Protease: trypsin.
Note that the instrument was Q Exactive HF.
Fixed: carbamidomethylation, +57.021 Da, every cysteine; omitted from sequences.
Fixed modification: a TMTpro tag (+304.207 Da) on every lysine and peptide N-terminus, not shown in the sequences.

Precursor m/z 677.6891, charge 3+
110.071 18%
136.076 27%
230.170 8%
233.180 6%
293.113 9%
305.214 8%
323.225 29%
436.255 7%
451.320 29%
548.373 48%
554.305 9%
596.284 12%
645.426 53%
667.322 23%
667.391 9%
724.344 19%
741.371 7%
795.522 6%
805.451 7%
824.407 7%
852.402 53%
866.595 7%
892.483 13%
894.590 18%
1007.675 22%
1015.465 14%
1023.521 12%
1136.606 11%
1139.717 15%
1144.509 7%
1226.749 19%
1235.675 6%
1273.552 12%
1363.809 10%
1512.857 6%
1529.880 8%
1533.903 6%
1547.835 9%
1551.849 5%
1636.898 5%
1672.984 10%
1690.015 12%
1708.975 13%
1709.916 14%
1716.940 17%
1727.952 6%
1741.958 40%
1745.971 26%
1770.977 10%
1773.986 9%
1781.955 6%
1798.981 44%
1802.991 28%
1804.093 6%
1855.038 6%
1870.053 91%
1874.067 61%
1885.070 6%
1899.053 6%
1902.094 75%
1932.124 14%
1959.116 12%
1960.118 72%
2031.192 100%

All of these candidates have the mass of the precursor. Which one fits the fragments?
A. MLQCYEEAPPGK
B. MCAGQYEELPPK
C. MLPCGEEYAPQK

B: MCAGQYEELPPK.

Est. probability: 0.99
Peaks accounted for: {"136.076": "Imm-Y", "305.214": "cleaved tag", "436.255": "b1", "451.320": "y1", "548.373": "y2", "596.284": "b2", "645.426": "y3", "667.322": "b3", "724.344": "b4", "824.407": "a5", "852.402": "b5", "1015.465": "b6", "1144.509": "b7", "1273.552": "b8"}